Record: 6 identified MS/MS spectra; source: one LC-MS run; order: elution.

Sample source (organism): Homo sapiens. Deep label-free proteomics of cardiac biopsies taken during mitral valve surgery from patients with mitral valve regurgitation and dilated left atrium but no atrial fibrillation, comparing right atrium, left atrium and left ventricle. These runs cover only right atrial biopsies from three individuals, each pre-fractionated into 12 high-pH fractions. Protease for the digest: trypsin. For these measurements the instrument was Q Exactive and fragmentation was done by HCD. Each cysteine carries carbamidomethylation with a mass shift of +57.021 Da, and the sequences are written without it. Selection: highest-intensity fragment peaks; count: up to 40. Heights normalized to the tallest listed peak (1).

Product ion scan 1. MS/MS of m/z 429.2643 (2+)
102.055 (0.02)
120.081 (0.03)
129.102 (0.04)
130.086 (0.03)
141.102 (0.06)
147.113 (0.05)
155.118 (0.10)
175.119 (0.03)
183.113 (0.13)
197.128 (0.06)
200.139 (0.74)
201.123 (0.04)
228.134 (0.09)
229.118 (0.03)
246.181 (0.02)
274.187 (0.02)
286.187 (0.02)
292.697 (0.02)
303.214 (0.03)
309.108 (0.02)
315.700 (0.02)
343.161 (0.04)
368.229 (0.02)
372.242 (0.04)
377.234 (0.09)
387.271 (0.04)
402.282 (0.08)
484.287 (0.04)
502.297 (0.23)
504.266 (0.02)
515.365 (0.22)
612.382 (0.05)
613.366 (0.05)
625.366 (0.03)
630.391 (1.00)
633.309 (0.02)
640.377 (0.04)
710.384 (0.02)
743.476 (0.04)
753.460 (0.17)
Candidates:
1) NIN(deam)IVRK (confidence 99%)
Theoretical neutral mass: 856.5131 Da | Precursor error: +1.2 ppm | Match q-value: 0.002 | Residues the ladder does not order: none
Fragment annotation:
- 129.102: y(1)-H2O
- 130.086: y(1)-NH3
- 147.113: y(1)
- 200.139: a(2)
- 201.123: internal-IN(deam)-CO
- 228.134: b(2)
- 229.118: internal-IN(deam)
- 286.187: y(2)-NH3
- 303.214: y(2)
- 315.700: y(5)(2+)
- 343.161: b(3)
- 372.242: y(6)(2+)
- 402.282: y(3)
- 484.287: internal-N(deam)IVR
- 515.365: y(4)
- 613.366: y(5)-NH3
- 630.391: y(5)
- 743.476: y(6)

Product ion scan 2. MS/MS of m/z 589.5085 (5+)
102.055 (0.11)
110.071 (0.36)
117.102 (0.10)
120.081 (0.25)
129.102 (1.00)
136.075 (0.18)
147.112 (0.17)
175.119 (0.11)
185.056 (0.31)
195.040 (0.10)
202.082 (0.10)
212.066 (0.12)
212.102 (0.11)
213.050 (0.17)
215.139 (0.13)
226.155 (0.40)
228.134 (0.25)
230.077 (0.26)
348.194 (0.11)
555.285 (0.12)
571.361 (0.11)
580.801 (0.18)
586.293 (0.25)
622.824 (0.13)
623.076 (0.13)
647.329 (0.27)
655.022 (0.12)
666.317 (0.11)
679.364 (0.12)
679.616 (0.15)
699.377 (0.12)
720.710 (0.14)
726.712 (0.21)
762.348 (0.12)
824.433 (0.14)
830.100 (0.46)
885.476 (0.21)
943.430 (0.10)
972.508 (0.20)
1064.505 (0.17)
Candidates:
1) DNPKPNVSEALRSAGLPSHSSVISQHSK isolated at M+1 (confidence 90%)
Theoretical neutral mass: 2941.5006 Da | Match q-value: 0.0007 | Residues the ladder does not order: D1-N2, P3-K4, P5-N6, S8-L16, P17-S18, S21-V22, S24-S27
Fragment annotation:
- 102.055: imm(E)
- 110.071: imm(H)
- 129.102: y(1)-H2O
- 147.112: y(1)
- 202.082: a(2)
- 212.066: b(2)-H2O
- 212.102: internal-NP
- 213.050: b(2)-NH3
- 226.155: internal-PK
- 230.077: b(2)
- 555.285: y(10)(2+)
- 586.293: y(5)
- 647.329: y(12)(2+)
- 666.317: b(6)
- 699.377: y(6)
- 726.712: y(21)(3+)
- 830.100: y(24)(3+)
- 885.476: y(8)
- 972.508: y(9)

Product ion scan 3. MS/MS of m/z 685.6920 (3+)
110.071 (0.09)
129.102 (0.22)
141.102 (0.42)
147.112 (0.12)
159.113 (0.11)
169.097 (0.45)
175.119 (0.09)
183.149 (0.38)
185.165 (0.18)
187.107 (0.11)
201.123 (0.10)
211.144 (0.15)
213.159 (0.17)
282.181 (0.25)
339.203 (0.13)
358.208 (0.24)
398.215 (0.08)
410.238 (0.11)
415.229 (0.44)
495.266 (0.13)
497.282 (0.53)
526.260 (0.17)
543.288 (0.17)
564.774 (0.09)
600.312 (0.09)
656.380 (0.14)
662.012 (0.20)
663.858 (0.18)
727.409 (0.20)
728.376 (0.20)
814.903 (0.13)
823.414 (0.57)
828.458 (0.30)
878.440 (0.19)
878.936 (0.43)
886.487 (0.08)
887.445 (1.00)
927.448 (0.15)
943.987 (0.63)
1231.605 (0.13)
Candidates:
1) APIQW(kyn)EERNVTAIQGPGGK (confidence 90%)
Theoretical neutral mass: 2054.0545 Da | Precursor error: -0.2 ppm | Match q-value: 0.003 | Residues the ladder does not order: E7-N9, A12-I13, P16-G18
Fragment annotation:
- 129.102: y(1)-H2O
- 141.102: a(2)
- 147.112: y(1)
- 169.097: b(2)
- 183.149: internal-PI-CO
- 187.107: y(2)-NH3
- 201.123: internal-VT
- 211.144: internal-PI
- 282.181: b(3)
- 339.203: internal-PIQ
- 358.208: y(4)
- 410.238: b(4)
- 415.229: y(5)
- 526.260: y(6)-NH3
- 543.288: y(6)
- 564.774: b(9)(2+)
- 600.312: b(5)
- 662.012: y(18)(3+)
- 663.858: y(13)(2+)
- 727.409: y(8)
- 728.376: y(14)(2+)
- 814.903: y(15)-NH3(2+)
- 823.414: y(15)(2+)
- 828.458: y(9)
- 878.440: y(16)-H2O(2+)
- 878.936: y(16)-NH3(2+)
- 887.445: y(16)(2+)
- 943.987: y(17)(2+)

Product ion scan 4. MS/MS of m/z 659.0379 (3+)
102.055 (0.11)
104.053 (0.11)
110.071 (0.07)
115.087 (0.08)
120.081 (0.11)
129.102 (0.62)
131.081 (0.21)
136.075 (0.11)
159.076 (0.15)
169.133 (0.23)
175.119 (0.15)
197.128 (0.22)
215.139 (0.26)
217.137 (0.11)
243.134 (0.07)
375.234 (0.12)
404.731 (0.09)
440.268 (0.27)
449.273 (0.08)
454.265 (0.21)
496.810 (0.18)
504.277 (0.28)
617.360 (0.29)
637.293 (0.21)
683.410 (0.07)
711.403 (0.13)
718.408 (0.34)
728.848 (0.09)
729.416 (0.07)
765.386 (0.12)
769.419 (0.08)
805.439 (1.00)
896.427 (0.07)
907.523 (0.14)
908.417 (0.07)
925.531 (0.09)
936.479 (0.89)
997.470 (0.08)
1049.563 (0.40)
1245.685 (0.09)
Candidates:
1) ELKTKEPVIMSTLETVR isolated at M+1 (confidence 99%)
Theoretical neutral mass: 1973.0867 Da | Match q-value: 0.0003 | Residues the ladder does not order: E1-L2, K3-E6, P7-V8, T15-V16
Fragment annotation:
- 102.055: a(1)
- 104.053: imm(M)
- 169.133: internal-PV-CO
- 175.119: y(1)
- 197.128: internal-PV
- 215.139: a(2)
- 243.134: b(2)
- 375.234: y(3)
- 404.731: b(7)-H2O(2+)
- 454.265: b(4)-H2O
- 504.277: y(4)
- 617.360: y(5)
- 711.403: b(6)-H2O
- 718.408: y(6)
- 729.416: b(6)
- 805.439: y(7)
- 907.523: b(8)-H2O
- 925.531: b(8)
- 936.479: y(8)
- 1049.563: y(9)
- 1245.685: y(11)

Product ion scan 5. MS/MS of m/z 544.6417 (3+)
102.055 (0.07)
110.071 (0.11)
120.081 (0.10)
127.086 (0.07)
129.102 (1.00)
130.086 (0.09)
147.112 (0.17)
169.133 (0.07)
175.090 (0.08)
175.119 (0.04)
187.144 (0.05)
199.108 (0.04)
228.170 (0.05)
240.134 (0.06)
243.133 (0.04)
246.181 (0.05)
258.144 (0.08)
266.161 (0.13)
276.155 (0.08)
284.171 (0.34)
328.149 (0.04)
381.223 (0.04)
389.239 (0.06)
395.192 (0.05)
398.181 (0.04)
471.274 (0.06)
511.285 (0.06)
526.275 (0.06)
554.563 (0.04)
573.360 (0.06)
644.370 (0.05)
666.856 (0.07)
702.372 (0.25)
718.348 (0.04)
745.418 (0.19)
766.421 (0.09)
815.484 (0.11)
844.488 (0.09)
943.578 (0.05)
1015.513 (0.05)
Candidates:
1) VKAMEEKLEALLEK isolated at M+1 (confidence 99%)
Theoretical neutral mass: 1629.9011 Da | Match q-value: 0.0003 | Residues the ladder does not order: M4-E6, L8-E9, A10-L11
Fragment annotation:
- 102.055: imm(E)
- 129.102: y(1)-H2O
- 130.086: y(1)-NH3
- 147.112: y(1)
- 228.170: b(2)
- 258.144: y(2)-H2O
- 276.155: y(2)
- 389.239: y(3)
- 511.285: y(13)(3+)
- 573.360: y(5)
- 666.856: y(11)(2+)
- 702.372: y(12)(2+)
- 766.421: y(13)(2+)
- 815.484: y(7)
- 943.578: y(8)

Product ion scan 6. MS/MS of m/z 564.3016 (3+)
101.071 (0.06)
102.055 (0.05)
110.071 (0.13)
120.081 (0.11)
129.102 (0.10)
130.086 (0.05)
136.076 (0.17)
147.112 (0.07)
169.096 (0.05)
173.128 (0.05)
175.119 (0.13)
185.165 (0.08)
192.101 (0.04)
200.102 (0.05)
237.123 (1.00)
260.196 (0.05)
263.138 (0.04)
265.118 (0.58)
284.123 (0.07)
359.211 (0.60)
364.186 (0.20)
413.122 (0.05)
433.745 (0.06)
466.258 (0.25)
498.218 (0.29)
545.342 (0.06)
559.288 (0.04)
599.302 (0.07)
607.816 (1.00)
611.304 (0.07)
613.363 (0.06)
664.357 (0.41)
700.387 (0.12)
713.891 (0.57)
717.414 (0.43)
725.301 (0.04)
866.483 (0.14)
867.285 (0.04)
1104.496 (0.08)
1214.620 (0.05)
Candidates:
1) TYVLPADVDPW(kyn)RVR (confidence 85%)
2) anything else (confidence 15%)
Theoretical neutral mass: 1689.8839 Da | Precursor error: -0.5 ppm | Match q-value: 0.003 | Residues the ladder does not order: T1-Y2, A6-D7, V8-D9, P10-V13
Fragment annotation:
- 136.076: imm(Y)
- 169.096: internal-PA
- 175.119: y(1)
- 237.123: a(2)
- 263.138: internal-YV
- 265.118: b(2)
- 284.123: internal-PAD
- 359.211: y(5)(2+)
- 364.186: b(3)
- 466.258: y(7)(2+)
- 498.218: internal-PADVD
- 559.288: y(9)(2+)
- 599.302: y(10)-NH3(2+)
- 607.816: y(10)(2+)
- 664.357: y(11)(2+)
- 700.387: y(5)-NH3
- 713.891: y(12)(2+)
- 717.414: y(5)
- 1214.620: y(10)